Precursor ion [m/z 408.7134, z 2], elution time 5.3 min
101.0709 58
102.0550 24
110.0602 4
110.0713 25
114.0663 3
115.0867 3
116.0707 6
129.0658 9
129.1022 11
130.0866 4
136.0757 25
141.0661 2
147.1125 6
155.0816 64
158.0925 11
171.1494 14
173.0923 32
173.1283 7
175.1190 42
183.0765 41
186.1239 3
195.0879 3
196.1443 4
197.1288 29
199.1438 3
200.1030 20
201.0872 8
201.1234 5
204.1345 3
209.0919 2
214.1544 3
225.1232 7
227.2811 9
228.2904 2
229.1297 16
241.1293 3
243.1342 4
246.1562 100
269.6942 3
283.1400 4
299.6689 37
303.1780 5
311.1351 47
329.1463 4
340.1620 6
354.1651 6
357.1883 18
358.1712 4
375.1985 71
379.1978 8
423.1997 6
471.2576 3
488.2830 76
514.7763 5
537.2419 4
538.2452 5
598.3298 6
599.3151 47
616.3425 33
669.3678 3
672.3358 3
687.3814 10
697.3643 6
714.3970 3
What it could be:
1. EAQLEAR, probability 99%
Mods: none; Precursor mass error: -1.8 ppm; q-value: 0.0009; Precursor neutral mass: 815.412 Da; Cleavage: one end was not made by the enzyme
Labelled peaks: 175.12 y_1 +R, 246.16 y_2 +A, 375.20 y_3 +E, 488.28 y_4 +L, 616.34 y_5 +Q, 687.38 y_6 +A, 201.09 b_2 +EA, 329.15 b_3 +Q, 158.09 y_1-17, 229.13 y_2-17, 357.19 y_3-18, 358.17 y_3-17, 471.26 y_4-17, 598.33 y_5-18, 599.32 y_5-17, 299.67 y_5-18(2+), 669.37 y_6-18, 183.08 b_2-18, 311.14 b_3-18, 102.06 a_1, 173.09 a_2, 200.10 int(AQ), 225.12 int(LE-18), 243.13 int(LE), 101.07 imm. Q

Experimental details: Enzymatic digestion was performed using trypsin. Precursor fragmentation: HCD.